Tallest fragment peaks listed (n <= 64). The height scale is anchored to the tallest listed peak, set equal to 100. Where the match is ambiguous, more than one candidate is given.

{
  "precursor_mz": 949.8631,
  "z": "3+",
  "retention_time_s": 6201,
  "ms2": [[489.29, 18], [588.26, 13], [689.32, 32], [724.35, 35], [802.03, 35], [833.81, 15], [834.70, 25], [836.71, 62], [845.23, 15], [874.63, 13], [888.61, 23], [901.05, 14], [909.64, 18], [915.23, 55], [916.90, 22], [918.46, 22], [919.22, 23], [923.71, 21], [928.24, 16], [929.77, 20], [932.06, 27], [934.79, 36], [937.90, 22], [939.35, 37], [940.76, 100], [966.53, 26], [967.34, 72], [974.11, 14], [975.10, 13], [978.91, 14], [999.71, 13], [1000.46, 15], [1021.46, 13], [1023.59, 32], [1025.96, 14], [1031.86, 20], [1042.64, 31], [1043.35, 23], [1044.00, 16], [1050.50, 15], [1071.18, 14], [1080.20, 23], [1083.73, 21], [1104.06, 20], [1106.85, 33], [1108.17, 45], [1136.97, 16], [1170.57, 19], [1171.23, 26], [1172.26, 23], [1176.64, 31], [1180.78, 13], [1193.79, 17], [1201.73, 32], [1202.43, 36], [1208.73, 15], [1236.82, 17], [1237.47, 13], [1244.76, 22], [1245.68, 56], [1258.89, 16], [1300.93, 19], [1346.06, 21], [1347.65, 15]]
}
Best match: [+229.1629]-EPLIYESDRDGAIEDIITVLK[+229.1629]
Certainty: very high, 99%
Alternatives: nothing close
Calculated mass: 2846.5683 Da
Error: -0.3 ppm
Explained intensity: 32%
Backbone bonds with an ion: 11 of 20
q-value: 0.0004
Residues the ladder does not order: P2-I4, Y5-E6, S7-D8, R9-D10, G11-E14, L20-K21
What each peak is:
489.29: y2+
588.26: y3+
689.32: y4+
724.35: b10++
836.71: y13++
845.23: b5+ or b13++
909.64: b14++
937.90: y15++
967.34: b15++
1023.59: b16++
1043.35: b7-H2O+
1071.18: b17-H2O++
1080.20: b17++
1083.73: y17++
1171.23: b19-H2O++
1176.64: b8+
1245.68: y20++

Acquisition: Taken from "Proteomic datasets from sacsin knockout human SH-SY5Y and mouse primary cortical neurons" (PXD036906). This sample is of Mus musculus origin. The protease used was trypsin. Peptides were fragmented with CID. The fragment scans are low resolution (about ±0.5 m/z).